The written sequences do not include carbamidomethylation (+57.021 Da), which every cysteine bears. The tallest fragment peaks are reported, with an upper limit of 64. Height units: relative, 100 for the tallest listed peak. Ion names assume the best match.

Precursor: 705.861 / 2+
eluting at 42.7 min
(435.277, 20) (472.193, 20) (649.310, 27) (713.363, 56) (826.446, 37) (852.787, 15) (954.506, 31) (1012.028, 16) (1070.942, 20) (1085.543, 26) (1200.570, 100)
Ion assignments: y3 435.277, y5 713.363, y6 826.446, y7 954.506, y8 1085.543, y9 1200.570, y10++ 649.310
Putative peptide: LPDMQLYDLFR
Confidence: confident, 99%
Intensity explained: 81%; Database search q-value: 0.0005; Observed mass: 1409.707 Da

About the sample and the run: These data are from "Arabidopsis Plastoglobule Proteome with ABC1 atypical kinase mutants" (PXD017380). The analysed material came from Arabidopsis thaliana. The sample: strain: Col-0; time: 2.5 weeks growth; medium: soil, 16 hour photoperiod. Digested with trypsin. Tandem mass spectra were obtained on Q Exactive.